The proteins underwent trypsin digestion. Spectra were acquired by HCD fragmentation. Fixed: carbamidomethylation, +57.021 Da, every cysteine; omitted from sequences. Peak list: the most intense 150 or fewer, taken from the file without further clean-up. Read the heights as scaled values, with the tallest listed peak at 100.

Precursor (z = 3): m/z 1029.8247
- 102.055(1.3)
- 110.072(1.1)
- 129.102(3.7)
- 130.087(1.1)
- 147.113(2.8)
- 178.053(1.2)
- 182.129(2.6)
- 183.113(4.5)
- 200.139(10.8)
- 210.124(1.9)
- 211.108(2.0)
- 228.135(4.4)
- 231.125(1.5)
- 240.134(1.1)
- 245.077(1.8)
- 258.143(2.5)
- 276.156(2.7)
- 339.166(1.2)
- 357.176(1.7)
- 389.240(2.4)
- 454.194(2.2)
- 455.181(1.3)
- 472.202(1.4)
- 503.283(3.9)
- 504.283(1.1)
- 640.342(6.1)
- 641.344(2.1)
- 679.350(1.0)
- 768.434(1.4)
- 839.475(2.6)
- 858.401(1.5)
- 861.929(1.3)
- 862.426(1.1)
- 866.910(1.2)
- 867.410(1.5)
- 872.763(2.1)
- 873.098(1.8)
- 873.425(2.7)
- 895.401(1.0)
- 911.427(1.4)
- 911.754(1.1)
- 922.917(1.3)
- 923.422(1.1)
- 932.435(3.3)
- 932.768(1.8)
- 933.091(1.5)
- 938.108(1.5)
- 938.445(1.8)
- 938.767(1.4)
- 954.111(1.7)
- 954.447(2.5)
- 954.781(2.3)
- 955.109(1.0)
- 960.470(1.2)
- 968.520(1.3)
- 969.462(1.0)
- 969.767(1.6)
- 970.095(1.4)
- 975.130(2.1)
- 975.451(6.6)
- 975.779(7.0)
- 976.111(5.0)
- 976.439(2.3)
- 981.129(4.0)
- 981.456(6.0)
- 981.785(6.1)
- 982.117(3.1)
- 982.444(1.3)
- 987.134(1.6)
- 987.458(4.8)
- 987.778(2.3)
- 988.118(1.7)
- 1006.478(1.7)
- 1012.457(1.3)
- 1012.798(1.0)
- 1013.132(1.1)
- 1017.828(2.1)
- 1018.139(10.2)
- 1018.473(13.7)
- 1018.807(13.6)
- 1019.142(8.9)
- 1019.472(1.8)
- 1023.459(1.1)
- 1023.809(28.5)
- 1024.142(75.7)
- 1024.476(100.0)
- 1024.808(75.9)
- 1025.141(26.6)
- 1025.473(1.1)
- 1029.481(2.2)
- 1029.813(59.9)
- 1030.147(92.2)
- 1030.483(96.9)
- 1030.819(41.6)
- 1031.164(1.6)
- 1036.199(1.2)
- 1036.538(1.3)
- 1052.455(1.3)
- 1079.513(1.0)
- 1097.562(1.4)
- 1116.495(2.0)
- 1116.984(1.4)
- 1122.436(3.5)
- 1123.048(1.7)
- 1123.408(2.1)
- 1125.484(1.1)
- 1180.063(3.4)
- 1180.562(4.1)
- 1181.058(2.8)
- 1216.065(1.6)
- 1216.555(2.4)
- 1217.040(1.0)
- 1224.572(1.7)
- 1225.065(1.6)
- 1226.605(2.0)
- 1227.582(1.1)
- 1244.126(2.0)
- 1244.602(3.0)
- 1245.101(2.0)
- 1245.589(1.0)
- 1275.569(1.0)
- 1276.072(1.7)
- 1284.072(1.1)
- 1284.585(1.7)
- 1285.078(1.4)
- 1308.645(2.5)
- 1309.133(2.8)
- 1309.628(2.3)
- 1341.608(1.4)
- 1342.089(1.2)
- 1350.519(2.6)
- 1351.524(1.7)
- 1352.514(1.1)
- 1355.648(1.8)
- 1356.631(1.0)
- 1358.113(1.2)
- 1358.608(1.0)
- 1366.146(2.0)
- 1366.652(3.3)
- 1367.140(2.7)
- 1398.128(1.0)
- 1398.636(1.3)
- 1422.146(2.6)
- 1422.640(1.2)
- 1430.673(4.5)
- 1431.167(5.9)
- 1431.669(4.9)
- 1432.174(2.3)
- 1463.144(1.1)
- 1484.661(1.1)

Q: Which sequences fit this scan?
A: QVEDEKNSFREQLEEEEEAKHNLEK
ID confidence: confident

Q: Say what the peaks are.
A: y1 +K = 147.113, y2 +E = 276.156, y3 +L = 389.240, y4 +N = 503.283, y5 +H = 640.342, y6 +K = 768.434, y7 +A = 839.475, y8 +E = 968.520, y9 +E = 1097.562, y10 +E = 1226.605, y11 +E = 1355.648, y17^2+ = 1079.513, y18^2+ +S = 1123.048, y19^2+ +N = 1180.063, y20^2+ +K = 1244.126, y21^2+ +E = 1308.645, y22^2+ +D = 1366.146, y23^2+ +E = 1430.673, y23^3+ = 954.111, y24^3+ +V = 987.134, b2 +QV = 228.135, b3 +E = 357.176, b4 +D = 472.202, b14^2+ = 866.910, b20^2+ = 1224.572, y1-H2O = 129.102, y1-NH3 = 130.087, y2-H2O = 258.143, y23-NH3^2+ = 1422.146, b2-H2O = 210.124, b2-NH3 = 211.108, b3-H2O = 339.166, b4-H2O = 454.194, b4-NH3 = 455.181, b14-NH3^2+ = 858.401, b15-NH3^2+ = 922.917, b18-NH3^2+ = 1116.495, b20-NH3^2+ = 1216.065, b21-H2O^2+ = 1284.072, b22-NH3^2+ = 1341.608, b23-NH3^2+ = 1398.128, a2 = 200.139, p-H2O^3+ = 1023.809, p-NH3^3+ = 1024.142, int. ED = 245.077, imm E = 102.055, imm H = 110.072, y4 isotope = 504.283, y5 isotope = 641.344, b14^2+ isotope = 867.410, b15-NH3^2+ isotope = 923.422, y23^3+ isotope = 954.447, y23^3+ 2nd isotope = 954.781, y23^3+ 3rd isotope = 955.109, p-NH3^3+ isotope = 1024.476, p-NH3^3+ 2nd isotope = 1024.808, p-NH3^3+ 3rd isotope = 1025.141, y19^2+ isotope = 1180.562, y19^2+ 2nd isotope = 1181.058, b20^2+ isotope = 1225.065, y22^2+ isotope = 1366.652, b23-NH3^2+ isotope = 1398.636, y23-NH3^2+ isotope = 1422.640, y23^2+ isotope = 1431.167, y23^2+ 2nd isotope = 1431.669, y23^2+ 3rd isotope = 1432.174